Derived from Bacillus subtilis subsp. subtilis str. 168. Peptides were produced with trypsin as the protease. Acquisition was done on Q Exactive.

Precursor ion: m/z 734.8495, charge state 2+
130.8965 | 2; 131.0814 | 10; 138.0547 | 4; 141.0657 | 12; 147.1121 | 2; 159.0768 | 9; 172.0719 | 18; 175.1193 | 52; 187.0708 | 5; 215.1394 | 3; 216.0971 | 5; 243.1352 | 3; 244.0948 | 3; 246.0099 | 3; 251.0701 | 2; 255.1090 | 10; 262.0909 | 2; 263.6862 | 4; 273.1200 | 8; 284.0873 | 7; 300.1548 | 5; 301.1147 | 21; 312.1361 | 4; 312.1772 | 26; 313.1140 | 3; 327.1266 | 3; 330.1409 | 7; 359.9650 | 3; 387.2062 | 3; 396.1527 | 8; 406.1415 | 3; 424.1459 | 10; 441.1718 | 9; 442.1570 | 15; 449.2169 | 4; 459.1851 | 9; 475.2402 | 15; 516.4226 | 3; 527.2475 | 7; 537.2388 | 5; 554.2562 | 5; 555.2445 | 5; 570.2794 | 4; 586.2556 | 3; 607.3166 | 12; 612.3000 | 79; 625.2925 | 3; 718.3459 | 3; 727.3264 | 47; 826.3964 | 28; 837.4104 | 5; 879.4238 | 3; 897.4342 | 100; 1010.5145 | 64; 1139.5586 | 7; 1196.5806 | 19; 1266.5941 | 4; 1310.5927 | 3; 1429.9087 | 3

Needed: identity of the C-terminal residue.
R (arginine).

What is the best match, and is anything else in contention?
GTNGEIAVDHYHR [0.99]

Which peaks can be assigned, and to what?
mz,ion
175.1193,y1+
312.1772,y2+
475.2402,y3+
612.3000,y4+
727.3264,y5+
826.3964,y6+
897.4342,y7+
449.2169,y7++
1010.5145,y8+
1139.5586,y9+
570.2794,y9++
1196.5806,y10+
159.0768,b2+
273.1200,b3+
330.1409,b4+
459.1851,b5+
879.4238,y7-H2O+
141.0657,b2-H2O+
255.1090,b3-H2O+
313.1140,b4-NH3+
441.1718,b5-H2O+
442.1570,b5-NH3+
554.2562,b6-H2O+
555.2445,b6-NH3+
625.2925,b7-H2O+
131.0814,a2+
172.0719,NG internal
187.0708,GE internal
215.1394,EI-CO internal
216.0971,TN internal
243.1352,EI internal
300.1548,GEI internal
301.1147,NGE internal

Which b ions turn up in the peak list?
b2, b3, b4 and b5.